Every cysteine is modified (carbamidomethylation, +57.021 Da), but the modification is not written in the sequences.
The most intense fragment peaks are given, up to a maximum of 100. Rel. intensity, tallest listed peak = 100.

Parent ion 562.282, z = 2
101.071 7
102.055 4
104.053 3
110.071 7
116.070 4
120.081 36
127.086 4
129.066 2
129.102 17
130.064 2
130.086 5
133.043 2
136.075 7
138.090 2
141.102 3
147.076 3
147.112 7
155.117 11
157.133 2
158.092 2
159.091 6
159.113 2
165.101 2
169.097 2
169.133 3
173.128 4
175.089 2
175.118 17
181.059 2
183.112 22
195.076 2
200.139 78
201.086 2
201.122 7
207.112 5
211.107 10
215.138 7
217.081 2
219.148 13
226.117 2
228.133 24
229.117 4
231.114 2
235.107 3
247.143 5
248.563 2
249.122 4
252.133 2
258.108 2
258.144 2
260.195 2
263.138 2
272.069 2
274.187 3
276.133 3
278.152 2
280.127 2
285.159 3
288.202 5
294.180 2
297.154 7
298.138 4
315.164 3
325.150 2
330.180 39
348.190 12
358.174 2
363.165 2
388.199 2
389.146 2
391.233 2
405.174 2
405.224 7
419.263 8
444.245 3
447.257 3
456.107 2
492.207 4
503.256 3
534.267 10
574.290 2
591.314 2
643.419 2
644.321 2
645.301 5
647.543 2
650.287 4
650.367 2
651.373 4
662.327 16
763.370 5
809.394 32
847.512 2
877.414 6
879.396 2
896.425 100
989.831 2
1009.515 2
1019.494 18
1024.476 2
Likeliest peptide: NLSFQEMVR
Assignment confidence: 99%
Matched intensity: 67% | Bonds covered: 8 of 8 | Source protein: Ribokinase (LOC116291087, A0A6P8HC99) | Measured neutral mass: 1122.549 Da
Peak labels:
- immonium Q, 101.07
- immonium E, 102.06
- immonium M, 104.05
- immonium F, 120.08
- y1-NH3, 158.09
- int. LS-CO, 173.13
- y1, 175.12
- int. LS-H2O, 183.11
- a2, 200.14
- int. LS, 201.12
- int. SF-CO, 207.11
- b2-NH3, 211.11
- b2, 228.13
- int. MV, 231.11
- int. SF, 235.11
- int. QE, 258.11
- y2, 274.19
- int. FQ, 276.13
- b3-H2O, 297.15
- b3-NH3, 298.14
- b3, 315.16
- int. LSF-H2O, 330.18
- int. LSF, 348.19
- int. SFQ, 363.17
- y3-NH3, 388.20
- int. QEM, 389.15
- int. FQE, 405.17
- y3, 405.22
- int. SFQE, 492.21
- y4, 534.27
- y5-H2O, 644.32
- y5-NH3, 645.30
- y5, 662.33
- y6, 809.39
- y7-NH3, 879.40
- y7, 896.43
- y8, 1009.52

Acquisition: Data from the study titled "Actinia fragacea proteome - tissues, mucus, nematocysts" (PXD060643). Organism: Actinia fragacea. Conditions of this sample: extract: SDT buffer protein extract, trypsin digest. enzyme=trypsin. Spectra from Q Exactive HF.